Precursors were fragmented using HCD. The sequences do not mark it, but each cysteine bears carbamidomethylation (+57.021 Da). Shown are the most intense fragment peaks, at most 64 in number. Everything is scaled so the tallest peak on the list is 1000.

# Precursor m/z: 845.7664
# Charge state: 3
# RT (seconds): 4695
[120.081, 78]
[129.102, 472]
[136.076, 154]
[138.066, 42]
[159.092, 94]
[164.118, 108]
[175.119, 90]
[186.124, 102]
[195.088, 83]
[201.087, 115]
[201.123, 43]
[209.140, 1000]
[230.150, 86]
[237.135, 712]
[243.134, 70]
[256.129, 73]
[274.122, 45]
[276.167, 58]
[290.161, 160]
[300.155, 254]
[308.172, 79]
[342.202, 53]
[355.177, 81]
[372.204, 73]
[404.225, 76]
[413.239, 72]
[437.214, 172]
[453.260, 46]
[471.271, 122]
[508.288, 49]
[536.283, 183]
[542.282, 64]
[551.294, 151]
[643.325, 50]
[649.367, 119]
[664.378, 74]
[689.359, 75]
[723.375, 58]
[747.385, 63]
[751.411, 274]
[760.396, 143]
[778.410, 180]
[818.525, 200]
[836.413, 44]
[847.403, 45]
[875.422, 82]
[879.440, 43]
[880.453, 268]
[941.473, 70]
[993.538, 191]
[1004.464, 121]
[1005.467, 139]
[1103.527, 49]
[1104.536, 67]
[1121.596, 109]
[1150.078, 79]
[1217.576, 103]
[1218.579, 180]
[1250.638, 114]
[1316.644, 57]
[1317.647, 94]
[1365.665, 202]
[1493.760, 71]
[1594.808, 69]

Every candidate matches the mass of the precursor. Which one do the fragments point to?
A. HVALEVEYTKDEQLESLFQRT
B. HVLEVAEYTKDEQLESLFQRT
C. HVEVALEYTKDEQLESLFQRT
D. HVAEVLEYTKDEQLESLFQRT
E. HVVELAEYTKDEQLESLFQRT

Option D. Matched fragment ions of the b and y series: 21 for A, 20 for B, 21 for C, 23 for D and 20 for E.

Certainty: near certain
Interpreted peaks: 120.081 -> imm. F; 136.076 -> imm. Y; 201.087 -> AE internal; 201.123 -> SL internal; 209.140 -> a2; 230.150 -> TK internal; 237.135 -> b2; 243.134 -> LE internal; 276.167 -> y2; 290.161 -> b3-H2O; 300.155 -> VAE internal; 308.172 -> b3; 342.202 -> EVL internal; 404.225 -> y3; 413.239 -> AEVL internal; 437.214 -> b4; 508.288 -> a5; 536.283 -> b5; 551.294 -> y4; 643.325 -> b11++; 649.367 -> b6; 664.378 -> y5; 747.385 -> y12++; 751.411 -> y6; 760.396 -> b7-H2O; 778.410 -> b7; 879.440 -> y14++; 880.453 -> y7; 941.473 -> b8; 993.538 -> y8; 1121.596 -> y9; 1150.078 -> y19++; 1250.638 -> y10; 1365.665 -> y11; 1493.760 -> y12; 1594.808 -> y13